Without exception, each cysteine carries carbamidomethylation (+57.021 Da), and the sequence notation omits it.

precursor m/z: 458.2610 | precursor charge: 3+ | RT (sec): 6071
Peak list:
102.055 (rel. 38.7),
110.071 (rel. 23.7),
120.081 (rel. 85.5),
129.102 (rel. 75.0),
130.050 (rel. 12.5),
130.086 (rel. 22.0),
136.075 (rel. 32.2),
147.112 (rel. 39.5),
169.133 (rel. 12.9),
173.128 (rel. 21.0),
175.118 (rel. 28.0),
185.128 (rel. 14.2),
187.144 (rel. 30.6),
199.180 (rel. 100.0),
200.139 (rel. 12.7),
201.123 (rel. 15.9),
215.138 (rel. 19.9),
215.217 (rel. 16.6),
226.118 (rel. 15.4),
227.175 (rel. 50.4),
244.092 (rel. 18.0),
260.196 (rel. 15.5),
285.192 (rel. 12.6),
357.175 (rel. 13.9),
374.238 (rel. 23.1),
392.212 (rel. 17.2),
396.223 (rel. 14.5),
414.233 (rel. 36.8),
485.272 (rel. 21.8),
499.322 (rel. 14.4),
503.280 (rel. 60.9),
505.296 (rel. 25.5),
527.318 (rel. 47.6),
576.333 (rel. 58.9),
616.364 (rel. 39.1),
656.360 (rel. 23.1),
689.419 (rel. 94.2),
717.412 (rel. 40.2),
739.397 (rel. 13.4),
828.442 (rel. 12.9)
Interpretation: KGVELETLENLK, probability 99%
Mods: none
Formula: C60H105N15O21
Precursor mass error: +0.2 ppm
Explained intensity: 44%
Cleavages seen: 9 of 11
Stretches of unproven order: K1-V3
Fragment ions:
- immonium E, 102.055
- y1-H2O, 129.102
- y1-NH3, 130.086
- y1, 147.112
- y2, 260.196
- b3, 285.192
- int LEN, 357.175
- y3, 374.238
- b4-H2O, 396.223
- b4, 414.233
- y4-H2O, 485.272
- a5, 499.322
- y4, 503.280
- b5, 527.318
- y5, 616.364
- b6, 656.360
- y6, 717.412
- b7-H2O, 739.397
- y7-H2O, 828.442

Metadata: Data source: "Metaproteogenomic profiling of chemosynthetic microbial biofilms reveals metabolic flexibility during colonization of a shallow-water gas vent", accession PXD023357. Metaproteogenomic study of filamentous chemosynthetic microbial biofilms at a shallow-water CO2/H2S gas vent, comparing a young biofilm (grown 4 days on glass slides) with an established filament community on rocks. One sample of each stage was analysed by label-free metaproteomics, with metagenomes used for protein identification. Enzymatic digestion was performed using trypsin.